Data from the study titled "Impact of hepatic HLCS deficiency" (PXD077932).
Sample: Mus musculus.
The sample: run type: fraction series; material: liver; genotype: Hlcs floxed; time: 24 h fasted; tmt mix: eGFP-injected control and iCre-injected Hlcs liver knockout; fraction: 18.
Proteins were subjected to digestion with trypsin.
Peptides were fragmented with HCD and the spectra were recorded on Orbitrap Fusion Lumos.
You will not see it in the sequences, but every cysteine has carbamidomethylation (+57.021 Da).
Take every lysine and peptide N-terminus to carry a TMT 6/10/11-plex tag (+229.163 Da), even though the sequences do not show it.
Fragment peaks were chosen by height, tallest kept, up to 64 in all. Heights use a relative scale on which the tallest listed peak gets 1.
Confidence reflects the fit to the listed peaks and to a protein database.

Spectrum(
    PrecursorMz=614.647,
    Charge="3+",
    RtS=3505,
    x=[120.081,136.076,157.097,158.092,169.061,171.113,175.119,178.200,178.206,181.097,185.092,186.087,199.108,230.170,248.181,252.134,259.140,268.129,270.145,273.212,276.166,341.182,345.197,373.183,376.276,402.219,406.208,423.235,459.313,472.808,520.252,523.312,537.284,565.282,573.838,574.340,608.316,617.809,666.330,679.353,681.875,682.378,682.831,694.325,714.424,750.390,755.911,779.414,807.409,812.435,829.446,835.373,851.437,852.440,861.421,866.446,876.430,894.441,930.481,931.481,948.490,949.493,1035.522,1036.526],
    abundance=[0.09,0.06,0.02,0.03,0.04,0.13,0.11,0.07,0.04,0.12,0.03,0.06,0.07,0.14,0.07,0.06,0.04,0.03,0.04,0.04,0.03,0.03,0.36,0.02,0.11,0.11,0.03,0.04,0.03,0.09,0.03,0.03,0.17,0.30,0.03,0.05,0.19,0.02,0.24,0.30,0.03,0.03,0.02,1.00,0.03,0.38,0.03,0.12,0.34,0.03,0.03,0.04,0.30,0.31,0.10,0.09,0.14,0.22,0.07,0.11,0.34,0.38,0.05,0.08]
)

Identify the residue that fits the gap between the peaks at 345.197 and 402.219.
Here the gap is 57.022, a match for glycine (G) with its residue mass of 57.021.

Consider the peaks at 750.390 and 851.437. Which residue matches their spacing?
The gap equals 101.047 and corresponds to threonine (T), which has a residue mass of 101.048.

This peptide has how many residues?
Residues: 15.

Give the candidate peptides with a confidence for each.
N(deam)GYELSPTAAANFTR - high

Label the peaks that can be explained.
imm. F at 120.081 | imm. Y at 136.076 | internal-SP-CO at 157.097 | y1-NH3 at 158.092 | internal-PT-CO at 171.113 | y1 at 175.119 | internal-PT-H2O at 181.097 | internal-SP at 185.092 | internal-AN at 186.087 | internal-PT at 199.108 | cleaved tag at 230.170 | internal-PTA-H2O at 252.134 | y2-NH3 at 259.140 | internal-PTA at 270.145 | y2 at 276.166 | internal-PTAA at 341.182 | b1 at 345.197 | b2 at 402.219 | y3-NH3 at 406.208 | y3 at 423.235 | y4-NH3 at 520.252 | b3 at 565.282 | y5 at 608.316 | a4 at 666.330 | y6 at 679.353 | b4 at 694.325 | y7 at 750.390 | a5 at 779.414 | b5 at 807.409 | y8 at 851.437 | y8 13C at 852.440 | a6 at 866.446 | b6-H2O at 876.430 | b6 at 894.441 | y9-H2O at 930.481 | y9 at 948.490 | y9 13C at 949.493 | y10 at 1035.522

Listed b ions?
b1, b2, b3, b4, b5 and b6.